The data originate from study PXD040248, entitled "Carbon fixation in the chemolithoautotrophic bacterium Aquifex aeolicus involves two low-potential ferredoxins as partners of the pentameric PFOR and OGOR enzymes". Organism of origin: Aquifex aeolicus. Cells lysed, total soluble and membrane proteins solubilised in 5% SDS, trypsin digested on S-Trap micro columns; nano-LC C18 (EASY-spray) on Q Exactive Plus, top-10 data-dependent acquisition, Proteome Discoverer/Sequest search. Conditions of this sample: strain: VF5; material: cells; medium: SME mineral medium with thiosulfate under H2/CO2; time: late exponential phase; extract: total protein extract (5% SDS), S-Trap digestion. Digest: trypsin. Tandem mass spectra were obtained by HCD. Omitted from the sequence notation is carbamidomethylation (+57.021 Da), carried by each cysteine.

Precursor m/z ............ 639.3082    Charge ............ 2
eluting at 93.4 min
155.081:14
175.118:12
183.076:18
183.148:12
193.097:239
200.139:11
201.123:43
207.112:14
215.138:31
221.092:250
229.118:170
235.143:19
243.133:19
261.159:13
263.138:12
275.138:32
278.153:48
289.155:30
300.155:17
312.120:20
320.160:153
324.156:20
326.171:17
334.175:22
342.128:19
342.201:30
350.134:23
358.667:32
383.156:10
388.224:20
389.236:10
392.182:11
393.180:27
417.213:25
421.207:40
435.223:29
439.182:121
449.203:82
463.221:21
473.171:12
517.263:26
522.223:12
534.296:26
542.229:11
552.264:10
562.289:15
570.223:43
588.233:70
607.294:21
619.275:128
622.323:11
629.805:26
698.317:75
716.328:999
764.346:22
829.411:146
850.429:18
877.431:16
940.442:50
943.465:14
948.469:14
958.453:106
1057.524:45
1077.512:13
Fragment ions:
- 193.097: a2
- 201.123: internal-VE-CO
- 215.138: internal-EL-CO
- 221.092: b2
- 229.118: internal-VE
- 235.143: internal-YV-CO
- 243.133: internal-EL
- 263.138: internal-YV
- 278.153: y2
- 320.160: b3
- 324.156: internal-PPE
- 342.128: internal-PED
- 342.201: internal-VEL
- 358.667: y6^2
- 392.182: internal-YVE
- 393.180: y3
- 421.207: a4
- 439.182: internal-PPED
- 449.203: b4
- 473.171: internal-PEDM
- 522.223: y4
- 562.289: b5
- 570.223: internal-PPEDM
- 619.275: y5
- 698.317: y6-H2O
- 716.328: y6
- 829.411: y7
- 940.442: y8-H2O
- 958.453: y8
- 1057.524: y9
Shortlist:
1. GYVELPPEDMK: confident, 99%
Modifications: none
Formula: C57H88N12O19S
Monoisotopic mass: 1276.6009 Da
Share of listed intensity explained: 82%
Backbone bonds with an ion: 8 of 10
From protein: Ferredoxin oxidoreductase alpha subunit (forA2, O67229)
Location: 192-202
Observed mass: 1276.602 Da